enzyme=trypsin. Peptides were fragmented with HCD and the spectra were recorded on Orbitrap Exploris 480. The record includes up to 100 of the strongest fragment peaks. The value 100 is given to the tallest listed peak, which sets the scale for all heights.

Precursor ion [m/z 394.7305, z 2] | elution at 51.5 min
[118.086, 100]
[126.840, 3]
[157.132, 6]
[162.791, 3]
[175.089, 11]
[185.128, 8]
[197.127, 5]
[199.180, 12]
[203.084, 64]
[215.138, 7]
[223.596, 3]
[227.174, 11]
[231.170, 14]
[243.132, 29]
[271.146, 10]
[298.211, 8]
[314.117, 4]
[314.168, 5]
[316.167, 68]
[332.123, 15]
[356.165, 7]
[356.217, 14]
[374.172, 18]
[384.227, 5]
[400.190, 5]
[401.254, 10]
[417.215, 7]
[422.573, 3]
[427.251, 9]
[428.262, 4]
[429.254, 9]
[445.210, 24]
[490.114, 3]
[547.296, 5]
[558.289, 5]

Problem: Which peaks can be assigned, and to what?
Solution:
* 118.086 = y1+
* 316.167 = b3+
* 203.084 = b2+
* 243.132 = int IE
* 356.217 = int IIE
* 231.170 = y2+
* 199.180 = int II-CO
* 227.174 = int II
* 175.089 = a2+
* 401.254 = a4+
* 427.251 = int AIIE
* 429.254 = b4+
* 298.211 = int AII
* 185.128 = int AI
* 215.138 = int IE-CO
* 157.132 = int AI-CO
* 558.289 = b5+

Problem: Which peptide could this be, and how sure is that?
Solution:
  MAIIELV (95%)